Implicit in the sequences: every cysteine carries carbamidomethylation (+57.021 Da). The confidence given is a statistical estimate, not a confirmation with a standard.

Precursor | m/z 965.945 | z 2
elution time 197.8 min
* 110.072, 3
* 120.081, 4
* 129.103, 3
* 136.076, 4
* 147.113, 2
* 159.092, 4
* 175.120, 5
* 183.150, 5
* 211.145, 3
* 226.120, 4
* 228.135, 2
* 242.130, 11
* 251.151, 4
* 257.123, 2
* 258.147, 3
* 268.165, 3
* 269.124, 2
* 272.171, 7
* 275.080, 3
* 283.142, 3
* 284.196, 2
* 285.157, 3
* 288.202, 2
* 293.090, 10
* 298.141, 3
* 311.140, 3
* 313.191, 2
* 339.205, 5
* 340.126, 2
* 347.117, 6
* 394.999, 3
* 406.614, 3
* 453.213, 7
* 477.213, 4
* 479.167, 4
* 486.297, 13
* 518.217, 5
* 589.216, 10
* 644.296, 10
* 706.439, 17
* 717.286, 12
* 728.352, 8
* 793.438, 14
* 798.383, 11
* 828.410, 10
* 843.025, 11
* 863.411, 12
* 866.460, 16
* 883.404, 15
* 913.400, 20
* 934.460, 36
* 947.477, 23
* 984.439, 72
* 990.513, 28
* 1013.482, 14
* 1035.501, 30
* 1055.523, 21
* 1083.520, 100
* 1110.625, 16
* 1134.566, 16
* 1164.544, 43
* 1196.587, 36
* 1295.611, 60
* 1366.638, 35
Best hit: LHSDPTFDAVLQQWCN
Estimated confidence: confident
Also possible: none
Chemical formula: C85H123N23O27S
Monoisotopic mass: 1929.8679 Da
Explained intensity: 34%
Bond coverage: 9 of 15
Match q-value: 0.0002
From protein: TPR domain-containing protein (BN1205_025910, B9Q5V3)
Organism: Toxoplasma gondii
Order not shown by the fragments: L1-H2, S3-D4, P5-F7, C15-N16
Ions assigned:
1083.520: b10
984.439: b9
1196.587: b11
913.400: b8
798.383: b7
293.090: y2
589.216: y4-H2O
453.213: b4
479.167: y3
159.092: immonium W
251.151: b2
120.081: immonium F
275.080: y2-H2O
110.072: immonium H
340.126: int(HSD)
284.196: int(AVL)

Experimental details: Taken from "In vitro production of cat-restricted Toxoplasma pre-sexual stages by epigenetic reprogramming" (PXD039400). The study's record names Homo sapiens and Toxoplasma gondii RH. Recorded for this sample: strain: RH AP2XII-1 mAID / AP2XI-2 mAID; material: infected human foreskin fibroblast cells; genotype: AP2XII-1 and AP2XI-2 conditional double knockdown (auxin-inducible degron); treatment: indole-3-acetic acid (AP2 depletion); time: 48 h; medium: DMEM with 10% fetal bovine serum. The protease used was trypsin. Data acquired on Q Exactive HF.